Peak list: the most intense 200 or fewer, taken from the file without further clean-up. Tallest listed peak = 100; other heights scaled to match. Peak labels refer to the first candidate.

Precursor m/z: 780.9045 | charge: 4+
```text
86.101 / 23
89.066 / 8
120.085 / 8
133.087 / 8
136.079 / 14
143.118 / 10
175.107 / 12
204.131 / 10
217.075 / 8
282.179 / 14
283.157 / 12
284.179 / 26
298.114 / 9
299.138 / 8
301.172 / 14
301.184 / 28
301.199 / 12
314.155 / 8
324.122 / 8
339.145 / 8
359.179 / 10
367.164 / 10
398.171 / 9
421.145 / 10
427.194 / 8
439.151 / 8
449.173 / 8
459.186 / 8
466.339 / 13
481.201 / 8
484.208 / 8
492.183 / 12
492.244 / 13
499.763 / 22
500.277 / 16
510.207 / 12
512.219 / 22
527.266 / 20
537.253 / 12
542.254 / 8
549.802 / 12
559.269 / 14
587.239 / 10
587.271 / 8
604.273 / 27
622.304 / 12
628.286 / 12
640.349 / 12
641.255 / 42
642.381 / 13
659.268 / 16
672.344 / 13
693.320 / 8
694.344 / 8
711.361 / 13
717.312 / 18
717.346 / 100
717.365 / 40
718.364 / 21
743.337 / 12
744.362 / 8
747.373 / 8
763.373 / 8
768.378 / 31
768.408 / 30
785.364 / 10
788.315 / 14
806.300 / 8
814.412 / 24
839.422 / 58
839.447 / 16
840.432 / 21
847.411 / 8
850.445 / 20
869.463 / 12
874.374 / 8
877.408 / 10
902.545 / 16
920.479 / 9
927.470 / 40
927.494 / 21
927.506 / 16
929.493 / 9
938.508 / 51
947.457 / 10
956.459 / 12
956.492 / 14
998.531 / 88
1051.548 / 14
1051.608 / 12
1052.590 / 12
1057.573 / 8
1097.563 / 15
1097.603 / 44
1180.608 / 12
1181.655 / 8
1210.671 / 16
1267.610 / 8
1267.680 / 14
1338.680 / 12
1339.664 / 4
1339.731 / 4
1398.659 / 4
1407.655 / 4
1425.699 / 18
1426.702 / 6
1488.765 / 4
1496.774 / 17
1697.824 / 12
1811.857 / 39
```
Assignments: 527.266 y4, 640.349 y5, 768.408 y7, 839.447 y8, 938.508 y9, 1051.608 y10, 1267.680 y12, 1338.680 y13, 1496.774 y15, 1697.824 y18, 1811.857 y19, 1097.563 y23 2+, 604.273 b5, 717.365 b6, 814.412 b7, 927.494 b8, 998.531 b9, 1097.603 b10, 1210.671 b11, 694.344 y6-NH3, 920.479 y9-H2O, 947.457 y20-NH3 2+, 587.239 b5-NH3, 492.244 internal YTNL, 136.079 imm(Y), 718.364 b6 iso1
Top hit: (cam)-APYTNLPIAVLVNGGSASASEIVAGALQDHK
Probability correct: 65%

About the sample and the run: Cleaved with trypsin.